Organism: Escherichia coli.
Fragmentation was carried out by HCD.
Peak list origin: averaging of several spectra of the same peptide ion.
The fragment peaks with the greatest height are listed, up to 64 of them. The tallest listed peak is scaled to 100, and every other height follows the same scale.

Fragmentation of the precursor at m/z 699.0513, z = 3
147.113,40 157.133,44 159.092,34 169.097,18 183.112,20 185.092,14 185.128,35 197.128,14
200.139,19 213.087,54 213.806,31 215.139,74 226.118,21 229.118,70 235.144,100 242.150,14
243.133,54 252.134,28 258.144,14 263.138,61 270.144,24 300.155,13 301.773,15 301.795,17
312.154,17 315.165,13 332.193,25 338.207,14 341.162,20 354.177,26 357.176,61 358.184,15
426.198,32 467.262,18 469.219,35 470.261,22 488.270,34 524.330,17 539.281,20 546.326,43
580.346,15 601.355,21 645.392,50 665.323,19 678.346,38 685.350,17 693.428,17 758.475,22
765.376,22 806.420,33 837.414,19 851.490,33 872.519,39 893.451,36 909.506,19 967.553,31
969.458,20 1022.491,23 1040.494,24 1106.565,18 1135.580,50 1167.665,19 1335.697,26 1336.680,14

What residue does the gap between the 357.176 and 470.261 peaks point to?
A gap of 113.085 fits leucine or isoleucine (L/I), residue mass 113.084.

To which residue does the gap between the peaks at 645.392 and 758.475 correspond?
The interval measures 113.083 and matches leucine or isoleucine (L/I), residue mass 113.084.

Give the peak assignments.
147.113 -> y1, 332.193 -> y3, 546.326 -> y5, 645.392 -> y6, 758.475 -> y7, 872.519 -> y8, 229.118 -> b2, 357.176 -> b3, 470.261 -> b4, 685.350 -> b6, 200.139 -> y2-H2O, 315.165 -> y3-NH3, 539.281 -> b5-H2O, 765.376 -> b7-NH3, 312.154 -> int PDV, 426.198 -> int PDVN, 358.184 -> b3 isotope

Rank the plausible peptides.
* VEQISQPDVNINLVTLNAK: 99%

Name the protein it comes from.
Translocation and assembly module subunit TamB (tamB, P39321), residues 614 to 632.